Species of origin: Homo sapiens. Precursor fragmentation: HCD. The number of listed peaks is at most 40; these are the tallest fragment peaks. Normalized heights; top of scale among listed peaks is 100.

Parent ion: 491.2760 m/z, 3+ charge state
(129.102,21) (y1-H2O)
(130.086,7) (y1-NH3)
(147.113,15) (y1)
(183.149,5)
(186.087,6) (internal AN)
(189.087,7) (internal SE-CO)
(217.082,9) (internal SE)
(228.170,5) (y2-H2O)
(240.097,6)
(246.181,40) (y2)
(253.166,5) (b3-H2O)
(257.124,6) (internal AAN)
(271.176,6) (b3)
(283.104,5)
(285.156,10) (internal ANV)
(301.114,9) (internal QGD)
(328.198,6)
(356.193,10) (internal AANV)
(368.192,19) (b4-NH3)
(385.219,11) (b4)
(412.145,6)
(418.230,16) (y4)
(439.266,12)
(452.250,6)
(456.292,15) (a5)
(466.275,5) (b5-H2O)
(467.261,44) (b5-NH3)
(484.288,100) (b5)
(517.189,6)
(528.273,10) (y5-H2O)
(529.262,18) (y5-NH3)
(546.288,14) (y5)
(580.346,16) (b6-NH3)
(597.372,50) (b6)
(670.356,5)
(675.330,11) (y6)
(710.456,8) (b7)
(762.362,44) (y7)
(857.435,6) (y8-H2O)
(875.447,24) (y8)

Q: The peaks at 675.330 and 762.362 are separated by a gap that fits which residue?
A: The peaks are 87.032 apart, matching serine (S) with residue mass 87.032.

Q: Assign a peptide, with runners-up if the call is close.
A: KAANVLLSEQGDVK, probability 99%

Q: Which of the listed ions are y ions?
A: y1, y2, y4, y5, y6, y7 and y8.